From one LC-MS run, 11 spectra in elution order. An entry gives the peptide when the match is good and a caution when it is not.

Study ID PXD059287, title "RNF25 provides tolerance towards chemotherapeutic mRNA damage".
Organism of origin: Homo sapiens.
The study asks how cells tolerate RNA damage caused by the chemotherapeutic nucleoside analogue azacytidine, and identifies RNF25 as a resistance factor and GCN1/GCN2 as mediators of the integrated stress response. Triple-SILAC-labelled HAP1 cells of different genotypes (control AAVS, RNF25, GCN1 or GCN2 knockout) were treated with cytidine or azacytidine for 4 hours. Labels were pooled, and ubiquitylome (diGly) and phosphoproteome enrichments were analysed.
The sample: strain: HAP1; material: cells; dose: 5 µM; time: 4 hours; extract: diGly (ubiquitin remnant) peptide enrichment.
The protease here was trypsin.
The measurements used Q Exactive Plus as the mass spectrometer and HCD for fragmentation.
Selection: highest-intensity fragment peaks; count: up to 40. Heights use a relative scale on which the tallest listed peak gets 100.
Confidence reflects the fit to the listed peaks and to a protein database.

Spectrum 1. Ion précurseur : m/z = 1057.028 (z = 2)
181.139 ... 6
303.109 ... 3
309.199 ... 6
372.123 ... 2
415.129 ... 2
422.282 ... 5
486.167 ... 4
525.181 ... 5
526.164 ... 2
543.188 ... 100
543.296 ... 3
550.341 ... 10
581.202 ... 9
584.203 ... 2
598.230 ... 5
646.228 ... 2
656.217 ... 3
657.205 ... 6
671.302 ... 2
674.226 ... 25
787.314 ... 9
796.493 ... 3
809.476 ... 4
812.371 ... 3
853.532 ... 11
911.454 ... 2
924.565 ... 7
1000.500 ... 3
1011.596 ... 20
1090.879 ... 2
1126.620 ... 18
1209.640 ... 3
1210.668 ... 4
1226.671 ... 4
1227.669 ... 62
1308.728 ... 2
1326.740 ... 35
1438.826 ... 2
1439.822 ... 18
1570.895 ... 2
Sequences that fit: no reliable match

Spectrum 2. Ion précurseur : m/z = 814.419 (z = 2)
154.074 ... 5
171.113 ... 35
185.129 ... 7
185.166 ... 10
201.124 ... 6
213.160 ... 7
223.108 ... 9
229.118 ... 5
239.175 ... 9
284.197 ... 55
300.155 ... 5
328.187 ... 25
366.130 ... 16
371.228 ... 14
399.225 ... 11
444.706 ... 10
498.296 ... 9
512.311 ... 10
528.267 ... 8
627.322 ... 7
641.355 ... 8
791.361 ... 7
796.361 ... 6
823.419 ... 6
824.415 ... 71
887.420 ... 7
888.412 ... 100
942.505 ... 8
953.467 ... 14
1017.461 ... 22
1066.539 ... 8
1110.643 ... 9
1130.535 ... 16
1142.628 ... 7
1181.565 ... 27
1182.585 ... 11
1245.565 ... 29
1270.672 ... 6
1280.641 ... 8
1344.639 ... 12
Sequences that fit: none found

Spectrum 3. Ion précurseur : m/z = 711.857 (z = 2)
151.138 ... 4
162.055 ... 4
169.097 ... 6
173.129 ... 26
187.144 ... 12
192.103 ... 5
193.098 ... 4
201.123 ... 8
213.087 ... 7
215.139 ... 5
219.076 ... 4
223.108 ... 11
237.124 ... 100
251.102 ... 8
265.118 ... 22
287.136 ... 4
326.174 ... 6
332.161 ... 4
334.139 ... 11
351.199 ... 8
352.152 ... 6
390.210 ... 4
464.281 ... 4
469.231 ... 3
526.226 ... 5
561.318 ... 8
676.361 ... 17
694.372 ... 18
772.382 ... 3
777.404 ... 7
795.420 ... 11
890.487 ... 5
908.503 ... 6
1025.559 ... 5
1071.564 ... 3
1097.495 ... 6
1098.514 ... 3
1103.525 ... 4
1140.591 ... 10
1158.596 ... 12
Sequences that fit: no confident match

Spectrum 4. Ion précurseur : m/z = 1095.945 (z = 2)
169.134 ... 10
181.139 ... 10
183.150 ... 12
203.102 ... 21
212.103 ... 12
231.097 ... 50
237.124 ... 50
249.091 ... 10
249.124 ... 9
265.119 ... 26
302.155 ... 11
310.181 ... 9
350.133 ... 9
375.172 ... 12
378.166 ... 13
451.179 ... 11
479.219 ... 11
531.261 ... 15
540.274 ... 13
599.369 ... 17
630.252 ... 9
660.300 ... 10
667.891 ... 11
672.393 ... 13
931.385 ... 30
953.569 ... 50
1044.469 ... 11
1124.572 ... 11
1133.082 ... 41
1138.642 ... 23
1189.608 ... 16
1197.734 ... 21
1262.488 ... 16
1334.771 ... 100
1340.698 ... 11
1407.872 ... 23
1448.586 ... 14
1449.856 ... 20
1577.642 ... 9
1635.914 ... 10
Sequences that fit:
* TYADYESVNEC[+125.0477]MEGVC[+125.0477]K (confidence 0.90)
Annotated peaks:
237.124: a2
265.119: b2
350.133: internal-YAD
375.172: y2
451.179: b4
531.261: y4
660.300: y5
1262.488: y9
1448.586: y11
1577.642: y12

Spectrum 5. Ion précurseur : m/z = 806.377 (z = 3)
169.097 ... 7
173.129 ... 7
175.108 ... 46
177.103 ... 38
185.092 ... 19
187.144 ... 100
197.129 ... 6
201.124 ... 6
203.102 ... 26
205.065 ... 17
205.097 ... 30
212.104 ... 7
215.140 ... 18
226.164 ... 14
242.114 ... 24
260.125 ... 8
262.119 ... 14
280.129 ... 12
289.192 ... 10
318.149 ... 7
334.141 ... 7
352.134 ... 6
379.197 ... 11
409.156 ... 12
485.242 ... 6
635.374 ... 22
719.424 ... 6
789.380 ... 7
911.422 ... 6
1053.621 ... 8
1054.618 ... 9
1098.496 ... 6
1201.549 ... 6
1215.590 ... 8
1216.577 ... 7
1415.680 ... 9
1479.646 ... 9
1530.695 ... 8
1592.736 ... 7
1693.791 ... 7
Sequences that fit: no confident match

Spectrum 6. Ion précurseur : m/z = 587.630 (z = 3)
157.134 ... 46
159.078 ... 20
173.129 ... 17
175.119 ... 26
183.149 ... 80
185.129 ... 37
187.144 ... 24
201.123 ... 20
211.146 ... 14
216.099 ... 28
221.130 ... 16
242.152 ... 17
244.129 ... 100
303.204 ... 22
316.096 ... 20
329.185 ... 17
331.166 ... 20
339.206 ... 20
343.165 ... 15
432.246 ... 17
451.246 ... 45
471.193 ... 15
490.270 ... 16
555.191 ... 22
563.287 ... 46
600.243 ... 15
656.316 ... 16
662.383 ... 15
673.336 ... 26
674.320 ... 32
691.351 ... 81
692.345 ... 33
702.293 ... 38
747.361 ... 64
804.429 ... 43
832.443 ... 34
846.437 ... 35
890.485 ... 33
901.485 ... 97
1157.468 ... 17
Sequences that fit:
* C[+125.0477]K[+114.0429]ELFPIQMEGVK (confidence 0.90)
Annotated peaks:
303.204: y3
339.206: internal-PIQ
432.246: y4
451.246: y8^2
563.287: y5
600.243: b3
656.316: b9-H2O^2
673.336: y6-H2O
674.320: y6-NH3
691.351: y6
804.429: y7
901.485: y8

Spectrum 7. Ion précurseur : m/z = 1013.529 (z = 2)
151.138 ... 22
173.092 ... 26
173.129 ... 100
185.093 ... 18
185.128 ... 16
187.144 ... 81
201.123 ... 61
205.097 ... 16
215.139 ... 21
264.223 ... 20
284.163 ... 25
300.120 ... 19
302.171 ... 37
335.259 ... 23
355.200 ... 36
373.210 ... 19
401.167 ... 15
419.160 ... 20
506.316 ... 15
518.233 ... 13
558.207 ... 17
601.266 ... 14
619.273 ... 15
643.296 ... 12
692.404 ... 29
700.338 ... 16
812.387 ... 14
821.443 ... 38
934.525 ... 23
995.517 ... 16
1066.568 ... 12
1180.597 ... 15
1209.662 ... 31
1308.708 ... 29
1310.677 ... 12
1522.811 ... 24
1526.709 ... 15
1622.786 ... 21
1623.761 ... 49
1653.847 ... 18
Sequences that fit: no reliable match

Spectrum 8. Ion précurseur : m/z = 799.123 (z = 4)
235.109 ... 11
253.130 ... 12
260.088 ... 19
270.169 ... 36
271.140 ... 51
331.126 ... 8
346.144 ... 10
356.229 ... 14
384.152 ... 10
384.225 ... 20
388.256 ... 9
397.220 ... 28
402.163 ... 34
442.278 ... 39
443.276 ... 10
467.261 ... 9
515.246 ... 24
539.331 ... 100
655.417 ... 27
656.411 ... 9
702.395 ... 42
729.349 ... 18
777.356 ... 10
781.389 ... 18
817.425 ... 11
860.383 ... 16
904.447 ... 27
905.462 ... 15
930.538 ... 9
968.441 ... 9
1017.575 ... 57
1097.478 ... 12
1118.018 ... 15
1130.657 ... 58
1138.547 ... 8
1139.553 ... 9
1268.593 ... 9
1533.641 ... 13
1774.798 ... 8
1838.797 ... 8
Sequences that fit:
* SGDAAIVDMVPGK[+114.0429]PM[+15.9949]C[+125.0477]VESFSDYPPLGR (confidence 0.90)
Annotated peaks:
235.109: internal-SF
260.088: b3
270.169: y5^2
331.126: b4
346.144: internal-VDM
384.152: b5-H2O
397.220: internal-PGK[+114.0429]
402.163: b5
442.278: y4
515.246: b6
539.331: y5
702.395: y6
729.349: b8
817.425: y7
860.383: b9
904.447: y8
1118.018: y18^2
1138.547: y10
1139.553: y10 13C
1838.797: y15

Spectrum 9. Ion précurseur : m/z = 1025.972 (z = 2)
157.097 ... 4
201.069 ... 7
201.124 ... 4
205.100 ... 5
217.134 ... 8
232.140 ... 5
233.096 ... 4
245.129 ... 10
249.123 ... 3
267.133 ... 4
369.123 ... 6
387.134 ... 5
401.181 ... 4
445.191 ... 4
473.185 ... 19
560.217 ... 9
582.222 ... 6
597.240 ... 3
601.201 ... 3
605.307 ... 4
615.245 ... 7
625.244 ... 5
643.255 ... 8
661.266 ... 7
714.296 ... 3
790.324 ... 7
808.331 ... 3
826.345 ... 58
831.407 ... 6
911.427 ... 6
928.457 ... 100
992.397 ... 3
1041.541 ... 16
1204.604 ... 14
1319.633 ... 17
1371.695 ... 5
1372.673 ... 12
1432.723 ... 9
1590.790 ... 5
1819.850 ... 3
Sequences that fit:
* TMC[+125.0477]GTLDYLPPEMIEGR (confidence 0.90)
Annotated peaks:
205.100: a2
232.140: y2
233.096: b2
369.123: internal-C[+125.0477]GT-H2O
387.134: internal-C[+125.0477]GT
605.307: y5
714.296: b6-H2O
831.407: y7
911.427: y8-NH3
928.457: y8
992.397: b8-H2O
1041.541: y9
1204.604: y10
1319.633: y11
1432.723: y12
1590.790: y14

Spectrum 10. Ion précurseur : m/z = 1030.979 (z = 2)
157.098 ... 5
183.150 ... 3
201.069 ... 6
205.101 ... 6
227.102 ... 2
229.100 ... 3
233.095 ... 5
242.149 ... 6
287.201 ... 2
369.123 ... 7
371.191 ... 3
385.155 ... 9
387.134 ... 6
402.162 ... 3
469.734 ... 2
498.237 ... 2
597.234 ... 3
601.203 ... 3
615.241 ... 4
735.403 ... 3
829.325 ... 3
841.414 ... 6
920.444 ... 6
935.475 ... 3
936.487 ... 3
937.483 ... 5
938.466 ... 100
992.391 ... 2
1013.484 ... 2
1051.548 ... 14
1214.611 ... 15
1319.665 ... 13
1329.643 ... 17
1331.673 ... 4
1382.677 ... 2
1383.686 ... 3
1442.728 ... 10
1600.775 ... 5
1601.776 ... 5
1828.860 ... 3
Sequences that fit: none found

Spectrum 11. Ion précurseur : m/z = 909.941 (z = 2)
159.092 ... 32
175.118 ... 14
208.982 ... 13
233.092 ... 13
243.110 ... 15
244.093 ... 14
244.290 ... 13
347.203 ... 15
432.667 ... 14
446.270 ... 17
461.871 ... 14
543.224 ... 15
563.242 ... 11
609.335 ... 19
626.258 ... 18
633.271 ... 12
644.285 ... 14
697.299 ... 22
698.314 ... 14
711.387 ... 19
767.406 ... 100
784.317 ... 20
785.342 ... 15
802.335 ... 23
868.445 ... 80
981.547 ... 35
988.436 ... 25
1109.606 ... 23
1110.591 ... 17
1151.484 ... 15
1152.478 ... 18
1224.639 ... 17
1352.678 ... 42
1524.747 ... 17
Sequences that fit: none found